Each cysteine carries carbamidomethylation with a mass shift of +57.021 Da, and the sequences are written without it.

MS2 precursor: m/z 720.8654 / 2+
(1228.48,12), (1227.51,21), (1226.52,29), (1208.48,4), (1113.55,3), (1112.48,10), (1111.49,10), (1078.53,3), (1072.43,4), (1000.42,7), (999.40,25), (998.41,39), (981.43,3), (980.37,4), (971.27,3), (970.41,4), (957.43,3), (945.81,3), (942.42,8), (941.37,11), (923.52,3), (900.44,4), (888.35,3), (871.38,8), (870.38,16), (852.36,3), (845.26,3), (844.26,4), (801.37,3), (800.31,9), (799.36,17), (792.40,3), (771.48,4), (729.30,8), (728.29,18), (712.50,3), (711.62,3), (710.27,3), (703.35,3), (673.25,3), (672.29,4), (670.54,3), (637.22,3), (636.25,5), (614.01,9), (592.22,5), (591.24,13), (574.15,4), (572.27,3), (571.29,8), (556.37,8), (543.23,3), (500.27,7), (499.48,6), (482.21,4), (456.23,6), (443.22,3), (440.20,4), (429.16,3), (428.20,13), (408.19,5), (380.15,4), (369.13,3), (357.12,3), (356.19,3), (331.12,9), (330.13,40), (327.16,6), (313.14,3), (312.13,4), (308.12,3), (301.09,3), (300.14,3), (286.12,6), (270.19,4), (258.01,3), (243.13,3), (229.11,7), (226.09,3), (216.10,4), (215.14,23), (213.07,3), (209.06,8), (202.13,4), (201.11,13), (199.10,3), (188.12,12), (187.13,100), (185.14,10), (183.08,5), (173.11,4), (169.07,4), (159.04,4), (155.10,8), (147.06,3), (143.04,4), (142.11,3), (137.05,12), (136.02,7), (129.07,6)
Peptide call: TIDLGAAAHYTGDK[Label:13C(6)15N(2)] 99%
Modified residues: a heavy SILAC label on K14; Explained intensity: 63%; Organism: Homo sapiens; Measured neutral mass: 1439.716 Da
Annotation:
* 155.10 = y1 +K[Label:13C(6)15N(2)]
* 270.19 = y2 +D
* 327.16 = y3 +G
* 428.20 = y4 +T
* 591.24 = y5 +Y
* 728.29 = y6 +H
* 799.36 = y7 +A
* 870.38 = y8 +A
* 941.37 = y9 +A
* 998.41 = y10 +G
* 1111.49 = y11 +L
* 1226.52 = y12 +D
* 614.01 = y12^2+
* 215.14 = b2 +TI
* 330.13 = b3 +D
* 443.22 = b4 +L
* 500.27 = b5 +G
* 571.29 = b6 +A
* 137.05 = y1-H2O
* 710.27 = y6-H2O
* 852.36 = y8-H2O
* 980.37 = y10-H2O
* 1208.48 = y12-H2O
* 312.13 = b3-H2O
* 482.21 = b5-H2O
* 187.13 = a2
* 543.23 = a6
* 136.02 = Imm-Y
* 429.16 = y4 M+1
* 572.27 = b6 M+1
* 592.22 = y5 M+1
* 729.30 = y6 M+1
* 800.31 = y7 M+1
* 871.38 = y8 M+1
* 942.42 = y9 M+1
* 999.40 = y10 M+1
* 1227.51 = y12 M+1

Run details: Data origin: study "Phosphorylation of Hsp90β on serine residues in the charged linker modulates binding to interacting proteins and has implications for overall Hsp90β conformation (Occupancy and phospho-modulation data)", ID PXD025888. The material is from Homo sapiens. Spectra from Orbitrap Fusion. MS2 resolution: low (0.5 m/z tolerance).